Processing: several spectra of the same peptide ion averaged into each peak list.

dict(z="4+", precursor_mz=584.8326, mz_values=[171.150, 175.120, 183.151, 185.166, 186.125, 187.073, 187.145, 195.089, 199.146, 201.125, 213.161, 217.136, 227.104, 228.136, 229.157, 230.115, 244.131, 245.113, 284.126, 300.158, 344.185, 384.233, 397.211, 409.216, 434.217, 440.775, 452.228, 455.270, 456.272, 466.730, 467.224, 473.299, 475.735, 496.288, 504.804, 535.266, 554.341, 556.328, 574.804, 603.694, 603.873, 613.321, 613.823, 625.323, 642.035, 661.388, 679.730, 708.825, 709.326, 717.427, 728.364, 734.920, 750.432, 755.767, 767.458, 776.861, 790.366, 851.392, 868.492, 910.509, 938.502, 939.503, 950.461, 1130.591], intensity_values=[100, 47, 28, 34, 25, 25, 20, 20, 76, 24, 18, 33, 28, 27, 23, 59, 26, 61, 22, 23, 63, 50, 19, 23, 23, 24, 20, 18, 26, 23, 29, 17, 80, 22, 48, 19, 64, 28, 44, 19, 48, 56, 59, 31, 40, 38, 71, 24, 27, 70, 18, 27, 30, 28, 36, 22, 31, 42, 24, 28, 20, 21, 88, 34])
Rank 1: ADLLDRLAFDVVQLPPLRER - 99%
Mods: none; Calculated monoisotopic mass: 2335.3012 Da; Intensity explained: 35%; Backbone bonds with an ion: 13 of 19; Source protein: Psp operon transcriptional activator (pspF, P37344); Organism: Escherichia coli; Residues whose order the peaks leave open: R6-A8, P15-E19
Identified fragments: y17 3+ 679.730; y18 3+ 717.427; y9 2+ 554.341; y6 2+ 384.233; y10 2+ 603.873; y8 2+ 504.804; y1 175.120; y16 3+ 642.035; y11 2+ 661.388; y6 767.458; b10 1130.591; y6-NH3 750.432; y19 3+ 755.767; y4-NH3 556.328; y12 2+ 734.920; b2 187.073; y7 2+ 440.775; b8 868.492; b3 300.158; y8-NH3 2+ 496.288; y15 3+ 603.694

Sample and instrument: Species: Escherichia coli. The data were collected using HCD fragmentation.